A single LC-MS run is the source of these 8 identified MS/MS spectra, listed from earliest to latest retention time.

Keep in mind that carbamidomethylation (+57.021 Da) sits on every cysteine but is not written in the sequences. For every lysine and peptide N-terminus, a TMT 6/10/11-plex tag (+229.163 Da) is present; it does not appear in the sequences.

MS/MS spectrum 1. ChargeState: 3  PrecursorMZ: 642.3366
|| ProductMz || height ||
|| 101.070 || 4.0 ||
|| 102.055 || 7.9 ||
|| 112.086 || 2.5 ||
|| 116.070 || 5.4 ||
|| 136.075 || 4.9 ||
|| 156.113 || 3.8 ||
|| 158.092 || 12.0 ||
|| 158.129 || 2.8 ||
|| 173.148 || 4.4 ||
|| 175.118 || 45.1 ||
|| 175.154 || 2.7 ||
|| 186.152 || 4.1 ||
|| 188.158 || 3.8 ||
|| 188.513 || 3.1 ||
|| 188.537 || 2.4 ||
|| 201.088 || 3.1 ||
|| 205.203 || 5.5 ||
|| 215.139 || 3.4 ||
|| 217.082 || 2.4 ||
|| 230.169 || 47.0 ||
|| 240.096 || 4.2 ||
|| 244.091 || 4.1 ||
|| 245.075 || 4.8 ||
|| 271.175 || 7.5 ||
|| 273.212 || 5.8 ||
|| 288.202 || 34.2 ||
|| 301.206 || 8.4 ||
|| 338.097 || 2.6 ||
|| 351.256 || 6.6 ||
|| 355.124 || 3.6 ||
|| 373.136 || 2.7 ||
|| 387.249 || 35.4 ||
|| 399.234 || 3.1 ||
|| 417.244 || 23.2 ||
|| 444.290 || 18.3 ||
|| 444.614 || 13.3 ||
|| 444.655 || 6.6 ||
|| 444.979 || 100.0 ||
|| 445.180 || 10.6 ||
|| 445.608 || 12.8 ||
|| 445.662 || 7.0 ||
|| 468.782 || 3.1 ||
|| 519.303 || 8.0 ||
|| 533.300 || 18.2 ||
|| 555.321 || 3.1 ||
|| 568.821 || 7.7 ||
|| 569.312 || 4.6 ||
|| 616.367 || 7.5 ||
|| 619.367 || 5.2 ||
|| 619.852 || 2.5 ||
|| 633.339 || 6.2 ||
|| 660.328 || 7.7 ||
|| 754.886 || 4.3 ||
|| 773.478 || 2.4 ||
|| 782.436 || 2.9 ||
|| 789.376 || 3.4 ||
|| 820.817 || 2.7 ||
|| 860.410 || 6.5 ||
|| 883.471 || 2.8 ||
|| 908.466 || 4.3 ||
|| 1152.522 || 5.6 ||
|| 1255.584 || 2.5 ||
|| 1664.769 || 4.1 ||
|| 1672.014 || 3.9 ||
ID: AKDYEAEQDELR (0.99)
Bond coverage: 9 of 11; Source protein: Cilia- and flagella-associated protein 45 (CFAP45, A0A671V5D7); Location: 362-373; Taxon: Sparus aurata
Labelled peaks:
m/z 101.070: imm Q
m/z 102.055: imm E
m/z 112.086: imm R-NH3
m/z 136.075: imm Y
m/z 158.092: y1-NH3
m/z 175.118: y1
m/z 201.088: int(EA)
m/z 217.082: int(DE-CO)
m/z 230.169: cleaved tag
m/z 244.091: int(QD)
m/z 245.075: int(DE)
m/z 271.175: y2-NH3
m/z 273.212: a1
m/z 288.202: y2
m/z 301.206: b1
m/z 355.124: int(EQD-H2O)
m/z 373.136: int(EQD)
m/z 387.249: b3++
m/z 399.234: y3-H2O
m/z 417.244: y3
m/z 468.782: b4++
m/z 533.300: b5++
m/z 568.821: b6++
m/z 633.339: b7++
m/z 660.328: y5
m/z 754.886: b9++
m/z 789.376: y6
m/z 860.410: y7
m/z 1152.522: y9

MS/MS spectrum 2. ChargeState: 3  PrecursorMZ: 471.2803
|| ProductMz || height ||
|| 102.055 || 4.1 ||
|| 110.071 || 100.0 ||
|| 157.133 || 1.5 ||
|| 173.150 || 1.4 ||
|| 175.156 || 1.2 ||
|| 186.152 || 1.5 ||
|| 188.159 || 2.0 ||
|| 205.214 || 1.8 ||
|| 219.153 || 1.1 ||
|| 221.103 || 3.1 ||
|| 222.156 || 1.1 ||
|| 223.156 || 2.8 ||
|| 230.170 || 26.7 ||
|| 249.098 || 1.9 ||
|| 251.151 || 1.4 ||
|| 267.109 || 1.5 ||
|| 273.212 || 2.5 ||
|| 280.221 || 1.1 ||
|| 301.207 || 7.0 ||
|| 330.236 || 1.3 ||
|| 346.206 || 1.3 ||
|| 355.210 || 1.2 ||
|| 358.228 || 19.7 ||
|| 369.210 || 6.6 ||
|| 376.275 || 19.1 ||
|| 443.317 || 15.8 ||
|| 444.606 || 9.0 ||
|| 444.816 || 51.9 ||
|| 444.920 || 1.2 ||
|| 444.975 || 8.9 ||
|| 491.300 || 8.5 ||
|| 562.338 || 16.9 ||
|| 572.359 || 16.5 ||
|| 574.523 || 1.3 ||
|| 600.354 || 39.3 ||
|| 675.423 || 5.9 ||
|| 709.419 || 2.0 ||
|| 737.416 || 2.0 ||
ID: AGLEHLADK (0.99)
Bond coverage: 7 of 8; Source protein: Outer dynein arm docking complex subunit 3 (odad3, A0A671XJX7); Location: 404-412; Taxon: Sparus aurata
Labelled peaks:
m/z 102.055: imm E
m/z 110.071: imm H
m/z 223.156: int(HL-CO)
m/z 230.170: cleaved tag
m/z 249.098: int(EH-H2O)
m/z 251.151: int(HL)
m/z 267.109: int(EH)
m/z 273.212: a1
m/z 301.207: b1
m/z 330.236: a2
m/z 358.228: b2
m/z 369.210: b5++
m/z 376.275: y1
m/z 443.317: a3
m/z 491.300: y2
m/z 562.338: y3
m/z 572.359: a4
m/z 600.354: b4
m/z 675.423: y4
m/z 709.419: a5
m/z 737.416: b5

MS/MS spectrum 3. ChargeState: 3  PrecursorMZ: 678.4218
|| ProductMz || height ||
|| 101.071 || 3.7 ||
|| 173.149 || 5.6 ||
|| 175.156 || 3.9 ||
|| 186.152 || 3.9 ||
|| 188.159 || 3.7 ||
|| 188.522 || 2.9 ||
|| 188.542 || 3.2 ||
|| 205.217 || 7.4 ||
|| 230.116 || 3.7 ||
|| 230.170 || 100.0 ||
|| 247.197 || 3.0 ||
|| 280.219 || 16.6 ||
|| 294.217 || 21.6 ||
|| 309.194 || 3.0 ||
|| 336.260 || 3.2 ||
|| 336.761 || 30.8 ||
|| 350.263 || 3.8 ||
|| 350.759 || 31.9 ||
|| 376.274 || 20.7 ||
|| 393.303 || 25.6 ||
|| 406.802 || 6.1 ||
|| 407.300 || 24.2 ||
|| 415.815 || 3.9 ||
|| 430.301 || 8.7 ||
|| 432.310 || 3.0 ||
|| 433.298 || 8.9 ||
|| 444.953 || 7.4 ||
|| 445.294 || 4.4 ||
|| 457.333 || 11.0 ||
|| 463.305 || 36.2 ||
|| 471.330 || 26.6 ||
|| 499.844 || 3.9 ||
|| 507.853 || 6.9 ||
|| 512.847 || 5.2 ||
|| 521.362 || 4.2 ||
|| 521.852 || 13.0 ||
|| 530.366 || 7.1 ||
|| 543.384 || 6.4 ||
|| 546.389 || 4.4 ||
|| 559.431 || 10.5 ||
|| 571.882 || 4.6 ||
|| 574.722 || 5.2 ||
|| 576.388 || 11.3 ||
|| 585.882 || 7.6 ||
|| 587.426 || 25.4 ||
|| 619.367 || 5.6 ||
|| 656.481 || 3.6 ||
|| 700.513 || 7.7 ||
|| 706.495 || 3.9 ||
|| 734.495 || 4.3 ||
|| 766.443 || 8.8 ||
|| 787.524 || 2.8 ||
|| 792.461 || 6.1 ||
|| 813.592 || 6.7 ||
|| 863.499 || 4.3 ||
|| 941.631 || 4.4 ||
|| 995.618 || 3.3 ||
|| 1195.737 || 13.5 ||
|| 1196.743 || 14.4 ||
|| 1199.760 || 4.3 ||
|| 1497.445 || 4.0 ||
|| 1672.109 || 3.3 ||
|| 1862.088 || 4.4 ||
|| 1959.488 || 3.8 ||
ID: KLIQTQADTISK (0.99)
Bond coverage: 10 of 11; Source protein: Calaxin (CLXN, A0A671UD32); Location: 10-21; Taxon: Sparus aurata
Labelled peaks:
m/z 101.071: imm Q
m/z 230.116: int(QT)
m/z 230.170: cleaved tag
m/z 294.217: b1++
m/z 350.759: b2++
m/z 376.274: y1
m/z 407.300: b3++
m/z 445.294: y2-H2O
m/z 463.305: y2
m/z 471.330: b4++
m/z 512.847: b5-H2O++
m/z 521.852: b5++
m/z 559.431: a1
m/z 576.388: y3
m/z 585.882: b6++
m/z 587.426: b1
m/z 700.513: b2
m/z 792.461: y5
m/z 813.592: b3
m/z 863.499: y6

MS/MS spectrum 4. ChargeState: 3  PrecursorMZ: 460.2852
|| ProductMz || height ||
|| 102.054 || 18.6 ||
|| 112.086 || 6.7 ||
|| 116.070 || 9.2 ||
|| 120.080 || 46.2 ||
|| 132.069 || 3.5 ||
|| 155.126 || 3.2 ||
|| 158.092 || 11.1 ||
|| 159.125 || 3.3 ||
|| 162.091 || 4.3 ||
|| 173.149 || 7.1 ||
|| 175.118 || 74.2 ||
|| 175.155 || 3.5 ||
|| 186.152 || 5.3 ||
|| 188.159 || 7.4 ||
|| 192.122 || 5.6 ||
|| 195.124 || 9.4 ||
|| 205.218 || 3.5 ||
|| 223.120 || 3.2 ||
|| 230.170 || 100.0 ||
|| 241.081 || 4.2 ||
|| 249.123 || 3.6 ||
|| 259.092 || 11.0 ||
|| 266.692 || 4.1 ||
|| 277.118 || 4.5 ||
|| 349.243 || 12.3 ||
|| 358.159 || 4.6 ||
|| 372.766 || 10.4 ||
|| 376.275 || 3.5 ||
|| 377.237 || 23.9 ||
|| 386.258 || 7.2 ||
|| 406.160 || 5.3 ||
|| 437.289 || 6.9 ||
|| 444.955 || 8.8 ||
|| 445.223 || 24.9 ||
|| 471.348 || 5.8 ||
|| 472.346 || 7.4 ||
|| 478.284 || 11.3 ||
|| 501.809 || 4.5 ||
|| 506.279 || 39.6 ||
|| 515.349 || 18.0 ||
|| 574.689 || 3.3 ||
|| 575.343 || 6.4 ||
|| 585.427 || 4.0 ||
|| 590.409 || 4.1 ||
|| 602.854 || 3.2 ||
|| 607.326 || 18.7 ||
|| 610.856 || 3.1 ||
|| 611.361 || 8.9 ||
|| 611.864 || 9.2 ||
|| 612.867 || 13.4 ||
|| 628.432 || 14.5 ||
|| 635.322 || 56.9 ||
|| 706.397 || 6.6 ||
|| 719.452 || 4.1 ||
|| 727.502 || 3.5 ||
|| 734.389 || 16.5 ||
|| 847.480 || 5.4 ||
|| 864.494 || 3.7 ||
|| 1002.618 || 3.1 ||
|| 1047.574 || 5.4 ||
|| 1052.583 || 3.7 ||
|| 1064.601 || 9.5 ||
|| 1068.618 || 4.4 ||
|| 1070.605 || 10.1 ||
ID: FEEVLKR (0.99)
Bond coverage: 6 of 6; Source protein: creatine kinase (CKB, A0A671XBF3); Location: 314-320; Taxon: Sparus aurata
Labelled peaks:
m/z 102.054: imm E
m/z 112.086: imm R-NH3
m/z 120.080: imm F
m/z 158.092: y1-NH3
m/z 175.118: y1
m/z 230.170: cleaved tag
m/z 241.081: int(EE-H2O)
m/z 259.092: int(EE)
m/z 266.692: y2++
m/z 349.243: a1
m/z 358.159: int(EEV)
m/z 372.766: y4++
m/z 377.237: b1
m/z 437.289: y5++
m/z 471.348: int(LK)
m/z 478.284: a2
m/z 501.809: y6++
m/z 506.279: b2
m/z 515.349: y2-NH3
m/z 607.326: a3
m/z 628.432: y3-NH3
m/z 635.322: b3
m/z 706.397: a4
m/z 727.502: y4-NH3
m/z 734.389: b4
m/z 847.480: b5
m/z 1002.618: y6

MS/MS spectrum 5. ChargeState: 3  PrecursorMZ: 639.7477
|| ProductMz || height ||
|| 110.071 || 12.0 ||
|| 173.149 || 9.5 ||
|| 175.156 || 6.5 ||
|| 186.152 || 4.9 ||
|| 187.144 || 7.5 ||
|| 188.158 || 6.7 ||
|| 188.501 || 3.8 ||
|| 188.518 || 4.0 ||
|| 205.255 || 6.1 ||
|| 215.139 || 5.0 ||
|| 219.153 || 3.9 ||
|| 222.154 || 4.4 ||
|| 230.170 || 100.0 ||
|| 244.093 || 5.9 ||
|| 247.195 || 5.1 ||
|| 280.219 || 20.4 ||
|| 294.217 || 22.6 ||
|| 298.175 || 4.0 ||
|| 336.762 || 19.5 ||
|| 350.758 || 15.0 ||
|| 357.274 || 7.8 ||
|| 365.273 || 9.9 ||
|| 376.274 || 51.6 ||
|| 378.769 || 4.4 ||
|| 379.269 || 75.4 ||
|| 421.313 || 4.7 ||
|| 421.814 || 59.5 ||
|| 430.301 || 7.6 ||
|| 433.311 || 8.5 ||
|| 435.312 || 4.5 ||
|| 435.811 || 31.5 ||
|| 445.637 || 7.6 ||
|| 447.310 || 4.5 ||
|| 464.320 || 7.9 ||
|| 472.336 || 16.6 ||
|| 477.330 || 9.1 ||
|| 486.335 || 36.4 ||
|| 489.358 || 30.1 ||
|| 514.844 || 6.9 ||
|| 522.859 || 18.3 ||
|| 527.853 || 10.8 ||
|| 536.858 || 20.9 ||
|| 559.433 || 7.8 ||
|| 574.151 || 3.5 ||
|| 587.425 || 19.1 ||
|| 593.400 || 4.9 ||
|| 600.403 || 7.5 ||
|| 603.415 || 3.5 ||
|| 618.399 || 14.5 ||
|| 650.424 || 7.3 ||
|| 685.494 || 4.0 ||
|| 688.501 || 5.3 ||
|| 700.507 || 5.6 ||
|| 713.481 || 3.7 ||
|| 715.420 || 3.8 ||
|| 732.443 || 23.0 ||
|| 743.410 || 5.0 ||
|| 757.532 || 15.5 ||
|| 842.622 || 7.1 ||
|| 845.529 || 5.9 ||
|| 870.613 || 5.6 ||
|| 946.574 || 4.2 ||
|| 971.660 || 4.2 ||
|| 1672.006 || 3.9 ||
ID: KLGITTLNELK (0.99)
Bond coverage: 10 of 10; Source protein: Tumor protein D52 (tpd52, A0A671U4S1); Location: 110-120; Taxon: Sparus aurata
Labelled peaks:
m/z 187.144: int(IT-CO)
m/z 215.139: int(IT)
m/z 230.170: cleaved tag
m/z 244.093: int(NE)
m/z 294.217: b1++
m/z 350.758: b2++
m/z 376.274: y1
m/z 379.269: b3++
m/z 435.811: b4++
m/z 472.336: y2-NH3
m/z 477.330: b5-H2O++
m/z 486.335: b5++
m/z 489.358: y2
m/z 527.853: b6-H2O++
m/z 536.858: b6++
m/z 559.433: a1
m/z 587.425: b1
m/z 593.400: b7++
m/z 618.399: y3
m/z 650.424: b8++
m/z 700.507: b2
m/z 715.420: y4-NH3
m/z 732.443: y4
m/z 757.532: b3
m/z 842.622: a4
m/z 845.529: y5
m/z 870.613: b4
m/z 946.574: y6
m/z 971.660: b5

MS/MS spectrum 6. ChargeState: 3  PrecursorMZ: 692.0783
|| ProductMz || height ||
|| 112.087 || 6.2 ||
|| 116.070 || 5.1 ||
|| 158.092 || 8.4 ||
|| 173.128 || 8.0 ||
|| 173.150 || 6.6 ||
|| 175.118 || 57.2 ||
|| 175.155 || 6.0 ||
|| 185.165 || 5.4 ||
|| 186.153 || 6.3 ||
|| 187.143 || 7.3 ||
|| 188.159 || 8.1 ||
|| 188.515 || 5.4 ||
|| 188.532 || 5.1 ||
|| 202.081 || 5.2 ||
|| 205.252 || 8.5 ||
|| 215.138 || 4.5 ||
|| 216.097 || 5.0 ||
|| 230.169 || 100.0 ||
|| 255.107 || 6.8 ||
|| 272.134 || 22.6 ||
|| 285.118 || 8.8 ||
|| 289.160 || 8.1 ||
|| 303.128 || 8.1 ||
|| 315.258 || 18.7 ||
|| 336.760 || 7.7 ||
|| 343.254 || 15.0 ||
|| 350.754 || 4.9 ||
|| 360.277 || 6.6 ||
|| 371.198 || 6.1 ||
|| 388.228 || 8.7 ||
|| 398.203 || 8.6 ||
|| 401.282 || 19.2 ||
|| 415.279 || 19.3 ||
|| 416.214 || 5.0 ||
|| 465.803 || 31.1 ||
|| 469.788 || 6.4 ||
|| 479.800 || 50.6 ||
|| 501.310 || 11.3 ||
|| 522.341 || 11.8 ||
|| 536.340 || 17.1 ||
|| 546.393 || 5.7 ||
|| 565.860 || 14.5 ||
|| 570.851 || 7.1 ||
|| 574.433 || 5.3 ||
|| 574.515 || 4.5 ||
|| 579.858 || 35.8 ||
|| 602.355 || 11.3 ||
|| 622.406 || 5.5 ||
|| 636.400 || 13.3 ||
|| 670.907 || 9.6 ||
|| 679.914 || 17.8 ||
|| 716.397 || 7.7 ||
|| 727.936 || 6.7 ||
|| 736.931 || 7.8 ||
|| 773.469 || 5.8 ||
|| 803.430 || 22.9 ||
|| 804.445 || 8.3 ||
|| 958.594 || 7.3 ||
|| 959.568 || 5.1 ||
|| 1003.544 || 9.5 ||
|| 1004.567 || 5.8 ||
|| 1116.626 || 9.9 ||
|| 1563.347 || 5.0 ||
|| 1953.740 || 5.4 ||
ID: LKEELSISNTLVNR (0.99)
Bond coverage: 13 of 13; Source protein: Kinesin-like protein (KIF9, A0A671XEM9); Location: 371-384; Taxon: Sparus aurata
Labelled peaks:
m/z 112.087: imm R-NH3
m/z 158.092: y1-NH3
m/z 175.118: y1
m/z 187.143: int(TL-CO)
m/z 202.081: int(SN)
m/z 215.138: int(TL)
m/z 216.097: int(NT)
m/z 230.169: cleaved tag
m/z 272.134: y2-NH3
m/z 285.118: int(SNT-H2O)
m/z 289.160: y2
m/z 303.128: int(SNT)
m/z 315.258: a1
m/z 343.254: b1
m/z 350.754: b2++
m/z 371.198: y3-NH3
m/z 388.228: y3
m/z 415.279: b3++
m/z 416.214: int(ISNT)
m/z 479.800: b4++
m/z 501.310: y4
m/z 536.340: b5++
m/z 570.851: b6-H2O++
m/z 579.858: b6++
m/z 602.355: y5
m/z 636.400: b7++
m/z 670.907: b8-H2O++
m/z 679.914: b8++
m/z 716.397: y6
m/z 727.936: b9-H2O++
m/z 736.931: b9++
m/z 803.430: y7
m/z 804.445: y7 M+1
m/z 958.594: b4
m/z 1003.544: y9
m/z 1116.626: y10

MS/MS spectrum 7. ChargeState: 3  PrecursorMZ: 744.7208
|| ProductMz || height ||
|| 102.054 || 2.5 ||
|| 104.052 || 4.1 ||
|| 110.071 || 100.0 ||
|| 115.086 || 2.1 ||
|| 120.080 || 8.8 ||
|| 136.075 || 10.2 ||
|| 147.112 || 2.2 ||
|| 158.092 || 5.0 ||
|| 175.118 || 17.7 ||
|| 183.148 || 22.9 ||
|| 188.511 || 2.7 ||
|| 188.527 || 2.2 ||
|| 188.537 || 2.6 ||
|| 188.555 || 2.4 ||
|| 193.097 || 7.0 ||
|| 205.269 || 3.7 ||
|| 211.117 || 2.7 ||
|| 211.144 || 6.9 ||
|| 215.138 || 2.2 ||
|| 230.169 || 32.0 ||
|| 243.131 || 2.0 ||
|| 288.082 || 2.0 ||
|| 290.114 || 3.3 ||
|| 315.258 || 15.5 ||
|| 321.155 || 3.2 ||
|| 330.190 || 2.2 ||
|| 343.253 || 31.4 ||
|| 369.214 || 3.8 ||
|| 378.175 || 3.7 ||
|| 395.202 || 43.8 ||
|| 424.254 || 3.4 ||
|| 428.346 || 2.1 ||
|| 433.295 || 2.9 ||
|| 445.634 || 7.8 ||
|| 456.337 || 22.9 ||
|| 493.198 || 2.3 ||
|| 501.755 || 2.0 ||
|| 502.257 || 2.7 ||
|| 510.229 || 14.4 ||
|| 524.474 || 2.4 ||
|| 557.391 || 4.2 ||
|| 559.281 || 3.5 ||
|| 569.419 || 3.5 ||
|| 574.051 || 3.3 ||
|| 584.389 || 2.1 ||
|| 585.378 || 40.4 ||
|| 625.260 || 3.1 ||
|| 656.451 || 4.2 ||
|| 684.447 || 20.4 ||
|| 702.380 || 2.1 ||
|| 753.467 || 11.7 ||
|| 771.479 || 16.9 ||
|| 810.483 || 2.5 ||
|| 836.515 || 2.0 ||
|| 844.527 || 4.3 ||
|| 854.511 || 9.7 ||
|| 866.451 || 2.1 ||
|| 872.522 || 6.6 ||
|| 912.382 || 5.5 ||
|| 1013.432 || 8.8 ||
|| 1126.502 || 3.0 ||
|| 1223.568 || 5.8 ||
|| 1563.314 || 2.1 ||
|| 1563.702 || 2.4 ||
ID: IIEVSTHPLTGMVDDGYR (0.99)
Bond coverage: 13 of 17; Source protein: Speriolin-like protein (LOC115567659, A0A671UZT0); Location: 161-178; Taxon: Sparus aurata
Labelled peaks:
m/z 102.054: imm E
m/z 104.052: imm M
m/z 110.071: imm H
m/z 136.075: imm Y
m/z 158.092: y1-NH3
m/z 175.118: y1
m/z 183.148: int(PL-CO)
m/z 211.144: int(PL)
m/z 215.138: int(LT)
m/z 230.169: cleaved tag
m/z 243.131: int(IE)
m/z 288.082: int(DDG)
m/z 290.114: int(TGM)
m/z 315.258: a1
m/z 321.155: y2-NH3
m/z 343.253: b1
m/z 369.214: int(PLTG)
m/z 378.175: y3-NH3
m/z 395.202: y3
m/z 428.346: a2
m/z 456.337: b2
m/z 493.198: y4-NH3
m/z 510.229: y4
m/z 585.378: b3
m/z 625.260: y5
m/z 656.451: a4
m/z 684.447: b4
m/z 753.467: b5-H2O
m/z 771.479: b5
m/z 844.527: a6
m/z 854.511: b6-H2O
m/z 872.522: b6
m/z 912.382: y8
m/z 1013.432: y9
m/z 1223.568: y11

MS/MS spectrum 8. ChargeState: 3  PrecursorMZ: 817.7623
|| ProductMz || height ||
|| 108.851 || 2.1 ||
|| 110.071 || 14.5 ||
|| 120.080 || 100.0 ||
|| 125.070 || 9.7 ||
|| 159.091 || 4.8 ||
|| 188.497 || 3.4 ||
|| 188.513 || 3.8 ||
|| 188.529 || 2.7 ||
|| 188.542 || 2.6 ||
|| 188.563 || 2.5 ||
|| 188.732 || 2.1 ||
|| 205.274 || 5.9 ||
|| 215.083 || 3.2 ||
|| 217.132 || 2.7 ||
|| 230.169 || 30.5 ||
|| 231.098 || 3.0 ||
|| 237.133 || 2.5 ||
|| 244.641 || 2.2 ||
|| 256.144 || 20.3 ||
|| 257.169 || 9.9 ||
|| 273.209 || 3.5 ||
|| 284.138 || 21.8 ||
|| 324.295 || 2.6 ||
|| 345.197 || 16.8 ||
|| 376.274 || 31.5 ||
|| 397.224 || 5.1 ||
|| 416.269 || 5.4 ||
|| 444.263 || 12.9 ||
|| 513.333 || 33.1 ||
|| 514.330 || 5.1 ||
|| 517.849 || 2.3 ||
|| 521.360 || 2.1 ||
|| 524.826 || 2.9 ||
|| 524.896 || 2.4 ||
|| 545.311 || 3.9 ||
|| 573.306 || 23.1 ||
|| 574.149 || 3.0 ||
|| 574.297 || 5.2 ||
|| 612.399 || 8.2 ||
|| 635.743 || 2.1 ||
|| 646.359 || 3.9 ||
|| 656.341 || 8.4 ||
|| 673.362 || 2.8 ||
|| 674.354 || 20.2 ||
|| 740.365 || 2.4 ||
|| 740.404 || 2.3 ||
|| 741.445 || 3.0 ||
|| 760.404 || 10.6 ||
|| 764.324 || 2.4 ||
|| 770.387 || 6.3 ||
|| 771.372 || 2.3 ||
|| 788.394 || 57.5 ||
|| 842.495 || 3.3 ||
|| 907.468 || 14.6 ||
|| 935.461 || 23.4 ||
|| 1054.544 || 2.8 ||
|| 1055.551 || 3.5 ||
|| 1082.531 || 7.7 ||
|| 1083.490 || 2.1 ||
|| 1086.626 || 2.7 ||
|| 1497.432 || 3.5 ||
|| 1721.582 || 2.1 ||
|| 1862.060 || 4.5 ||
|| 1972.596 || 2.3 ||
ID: DVETNFFPWLMTEVHK (0.99)
Bond coverage: 13 of 15; Source protein: Radial spoke head 3 (RSPH3, A0A671VIZ1); Location: 280-295; Taxon: Sparus aurata
Labelled peaks:
m/z 110.071: imm H
m/z 120.080: imm F
m/z 159.091: imm W
m/z 230.169: cleaved tag
m/z 231.098: int(ET)
m/z 237.133: int(VH)
m/z 256.144: int(PW-CO)
m/z 257.169: y2++
m/z 284.138: int(PW)
m/z 345.197: b1
m/z 376.274: y1
m/z 397.224: int(PWL)
m/z 416.269: a2
m/z 444.263: b2
m/z 513.333: y2
m/z 514.330: y2 M+1
m/z 545.311: a3
m/z 573.306: b3
m/z 612.399: y3
m/z 646.359: a4
m/z 656.341: b4-H2O
m/z 674.354: b4
m/z 741.445: y4
m/z 760.404: a5
m/z 770.387: b5-H2O
m/z 771.372: b5-NH3
m/z 788.394: b5
m/z 842.495: y5
m/z 907.468: a6
m/z 935.461: b6
m/z 1054.544: a7
m/z 1055.551: a7 M+1
m/z 1082.531: b7
m/z 1086.626: y7

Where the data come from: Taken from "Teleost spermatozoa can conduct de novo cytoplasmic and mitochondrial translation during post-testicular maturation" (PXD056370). The biological material was derived from Sparus aurata. The digestion used trypsin. Fragmentation type: HCD.